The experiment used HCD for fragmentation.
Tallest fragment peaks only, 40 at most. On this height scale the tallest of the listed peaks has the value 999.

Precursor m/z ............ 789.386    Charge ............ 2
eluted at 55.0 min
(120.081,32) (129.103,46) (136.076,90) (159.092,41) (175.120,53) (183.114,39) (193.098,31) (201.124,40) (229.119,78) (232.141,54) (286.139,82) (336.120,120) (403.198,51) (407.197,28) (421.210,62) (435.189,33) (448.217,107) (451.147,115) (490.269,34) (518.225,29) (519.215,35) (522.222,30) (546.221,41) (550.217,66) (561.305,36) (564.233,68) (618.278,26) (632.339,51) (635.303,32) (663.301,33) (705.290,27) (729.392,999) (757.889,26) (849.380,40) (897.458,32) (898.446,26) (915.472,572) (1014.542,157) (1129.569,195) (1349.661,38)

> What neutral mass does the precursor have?
1576.757 Da = 2 × (m/z − 1.00728).

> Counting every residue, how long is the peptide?
The peptide is 14 residues long.

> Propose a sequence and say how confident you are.
LDGYDVWPAISEGR, 99%

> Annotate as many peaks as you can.
y1	175.120
y2	232.141
y4	448.217
y5	561.305
y6	632.339
y7	729.392
y8	915.472
y9	1014.542
y10	1129.569
y12	1349.661
b2	229.119
b3	286.139
b5	564.233
b6	663.301
b7	849.380
y8-H2O	897.458
y8-NH3	898.446
b5-H2O	546.221
a2	201.124
a6	635.303
internal DGY	336.120
internal GYDV	435.189
internal DGYD	451.147
immonium Y	136.076
immonium W	159.092